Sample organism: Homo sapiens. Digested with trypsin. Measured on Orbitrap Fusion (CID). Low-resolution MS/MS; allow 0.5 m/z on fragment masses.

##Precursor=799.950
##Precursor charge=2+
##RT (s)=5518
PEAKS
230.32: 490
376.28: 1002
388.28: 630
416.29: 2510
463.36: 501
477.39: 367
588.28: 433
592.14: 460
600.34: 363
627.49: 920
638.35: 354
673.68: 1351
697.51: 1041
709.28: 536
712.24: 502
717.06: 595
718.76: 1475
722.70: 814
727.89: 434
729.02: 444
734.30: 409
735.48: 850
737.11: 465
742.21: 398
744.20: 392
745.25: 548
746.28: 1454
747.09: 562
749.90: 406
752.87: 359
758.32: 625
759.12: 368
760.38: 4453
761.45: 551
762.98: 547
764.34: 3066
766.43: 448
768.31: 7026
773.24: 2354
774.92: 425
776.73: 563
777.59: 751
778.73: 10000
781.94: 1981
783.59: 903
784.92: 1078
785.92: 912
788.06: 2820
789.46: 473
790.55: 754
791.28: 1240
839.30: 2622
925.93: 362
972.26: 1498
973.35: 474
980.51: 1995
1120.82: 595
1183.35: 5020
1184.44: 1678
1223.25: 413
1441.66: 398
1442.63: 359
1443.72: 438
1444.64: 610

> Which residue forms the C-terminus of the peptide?
Lysine, symbol K.

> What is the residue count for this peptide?
Residues: 10.

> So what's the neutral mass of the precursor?
Neutral mass = 2 × (m/z − 1.00728) = 1597.885 Da.

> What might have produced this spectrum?
[TMT6plex]-WPNPDSPISK[TMT6plex]
Conf.: 0.98
Close rivals: nothing close

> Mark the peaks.
m/z 376.28: y1+
m/z 388.28: a1+
m/z 416.29: b1+
m/z 463.36: y2+
m/z 627.49: b3+
m/z 673.68: y4+
m/z 760.38: y5+
m/z 761.45: y5+ 13C
m/z 839.30: b5+
m/z 972.26: y7+
m/z 973.35: y7+ 13C
m/z 1183.35: y9+
m/z 1184.44: y9+ 13C

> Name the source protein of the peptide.
Receptor-type tyrosine-protein phosphatase zeta (PTPRZ1, P23471), residues 2191 to 2200.

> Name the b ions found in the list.
b1, b3 and b5.

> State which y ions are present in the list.
y1, y2, y4, y5, y7 and y9.

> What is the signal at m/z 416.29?
m/z 416.29 is b1+: the first residue (W), charge 1+.